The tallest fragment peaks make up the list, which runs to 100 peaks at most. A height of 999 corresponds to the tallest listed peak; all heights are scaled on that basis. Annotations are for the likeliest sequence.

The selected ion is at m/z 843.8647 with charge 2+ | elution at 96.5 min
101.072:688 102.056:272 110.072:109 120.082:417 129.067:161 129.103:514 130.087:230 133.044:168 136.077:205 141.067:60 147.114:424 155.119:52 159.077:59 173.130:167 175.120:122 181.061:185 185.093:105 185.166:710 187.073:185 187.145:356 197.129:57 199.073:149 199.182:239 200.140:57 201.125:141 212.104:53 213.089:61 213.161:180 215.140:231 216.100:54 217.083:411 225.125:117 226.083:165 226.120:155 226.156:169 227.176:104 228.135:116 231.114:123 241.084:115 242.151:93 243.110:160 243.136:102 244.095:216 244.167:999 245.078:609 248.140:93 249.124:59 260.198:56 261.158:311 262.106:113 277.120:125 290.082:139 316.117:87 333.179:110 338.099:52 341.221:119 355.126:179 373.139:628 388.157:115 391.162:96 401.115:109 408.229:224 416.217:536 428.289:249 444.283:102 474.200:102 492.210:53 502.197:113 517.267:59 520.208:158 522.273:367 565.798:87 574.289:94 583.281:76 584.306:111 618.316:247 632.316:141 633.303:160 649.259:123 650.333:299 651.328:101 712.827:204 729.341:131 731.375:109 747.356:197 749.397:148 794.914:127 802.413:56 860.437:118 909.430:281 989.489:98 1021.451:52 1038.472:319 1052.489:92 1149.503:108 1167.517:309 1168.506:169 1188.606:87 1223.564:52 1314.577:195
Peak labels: 147.114 [y1+ +K], 261.158 [y2+ +N], 408.229 [y3+ +F], 522.273 [y4+ +N], 650.333 [y5+ +Q], 749.397 [y6+ +V], 909.430 [y7+ +C[+57.0215]], 1038.472 [y8+ +Q[+0.9840]], 1167.517 [y9+ +E], 1314.577 [y10+ +F], 245.078 [b2+ +DE], 373.139 [b3+ +Q], 520.208 [b4+ +F], 649.259 [b5+ +E], 129.103 [y1-H2O+], 130.087 [y1-NH3+], 633.303 [y5-NH3+], 1021.451 [y8-NH3+], 1149.503 [y9-H2O+], 712.827 [y11-H2O++], 355.126 [b3-H2O+], 502.197 [b4-H2O+], 217.083 [a2+], 492.210 [a4+], 101.072 [imm. Q], 102.056 [imm. E], 120.082 [imm. F], 133.044 [imm. C(cam)]
Match: DEQFEQ[+0.9840]C[+57.0215]VQNFNK
Est. probability: 99%
Molecular formula: C71H103N19O27S
Observed mass: 1685.715 Da
Residues whose order the peaks leave open: D1-E2

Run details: Organism(s): Homo sapiens. Sample details: method: Q Exactive, LC-MS/MS. Proteolysis was carried out with trypsin. Fragmentation type: HCD.